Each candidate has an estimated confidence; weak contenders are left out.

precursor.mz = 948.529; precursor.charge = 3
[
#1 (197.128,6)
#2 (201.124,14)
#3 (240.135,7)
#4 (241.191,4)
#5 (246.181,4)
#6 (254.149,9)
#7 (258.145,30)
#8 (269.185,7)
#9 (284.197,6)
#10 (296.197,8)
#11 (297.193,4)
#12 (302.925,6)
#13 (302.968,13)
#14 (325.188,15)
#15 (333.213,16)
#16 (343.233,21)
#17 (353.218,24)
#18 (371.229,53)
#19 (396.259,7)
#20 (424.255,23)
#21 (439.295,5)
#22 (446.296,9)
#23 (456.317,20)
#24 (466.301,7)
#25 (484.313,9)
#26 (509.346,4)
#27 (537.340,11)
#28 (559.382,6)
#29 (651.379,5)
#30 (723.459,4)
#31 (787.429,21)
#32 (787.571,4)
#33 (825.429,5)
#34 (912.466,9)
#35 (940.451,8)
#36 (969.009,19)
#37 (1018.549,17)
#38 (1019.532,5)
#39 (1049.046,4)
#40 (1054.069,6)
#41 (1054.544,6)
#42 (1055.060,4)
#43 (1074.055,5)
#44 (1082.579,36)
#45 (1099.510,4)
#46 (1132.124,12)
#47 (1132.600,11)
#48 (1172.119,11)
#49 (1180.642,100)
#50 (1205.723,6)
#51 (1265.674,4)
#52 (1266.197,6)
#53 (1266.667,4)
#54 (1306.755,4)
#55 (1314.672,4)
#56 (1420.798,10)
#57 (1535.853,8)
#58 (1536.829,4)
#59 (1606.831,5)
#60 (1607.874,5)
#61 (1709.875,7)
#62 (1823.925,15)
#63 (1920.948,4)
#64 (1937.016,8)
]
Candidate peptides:
1) ISLGLPVGAVINCADNTGAKNLYIISVK (99%)
Modifications: none
Chemical formula: C127H215N33O38S
Theoretical neutral mass: 2842.5627 Da
Intensity explained: 78%
Backbone bonds with an ion: 19 of 27
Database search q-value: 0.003
Neutral mass: 2842.565 Da
Order not fixed by the main ion series: I1-S2, C13-A14, G18-Y23, V27-K28
Assigned peaks: 197.128 [internal PV] | 201.124 [b2] | 240.135 [internal SLG-H2O] | 246.181 [y2] | 254.149 [internal PVG] | 258.145 [internal SLG] | 284.197 [internal LGL] | 296.197 [b3-H2O] | 325.188 [internal PVGA] | 333.213 [y3] | 343.233 [a4] | 353.218 [b4-H2O] | 371.229 [b4] | 424.255 [internal PVGAV] | 446.296 [y4] | 456.317 [a5] | 466.301 [b5-H2O] | 484.313 [b5] | 537.340 [internal PVGAVI] | 559.382 [y5] | 912.466 [y17^2+] | 969.009 [y18^2+] | 1018.549 [y19^2+] | 1054.069 [y20^2+] | 1074.055 [y21-NH3^2+] | 1082.579 [y21^2+] | 1132.124 [y22^2+] | 1172.119 [y23-NH3^2+] | 1180.642 [y23^2+] | 1205.723 [y11] | 1265.674 [y25^2+] | 1306.755 [y12] | 1420.798 [y13] | 1535.853 [y14] | 1709.875 [y16] | 1823.925 [y17] | 1937.016 [y18]

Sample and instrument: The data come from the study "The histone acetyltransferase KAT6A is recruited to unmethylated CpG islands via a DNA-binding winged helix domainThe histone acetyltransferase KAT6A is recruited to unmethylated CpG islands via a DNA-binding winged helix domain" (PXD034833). In terms of species, the sample is from Homo sapiens. Sample details: strain: HEK293; material: cells; extract: FLAG immunoprecipitation. The peptides come from proteins digested with trypsin. MS instrument: Q Exactive HF | fragmentation: HCD.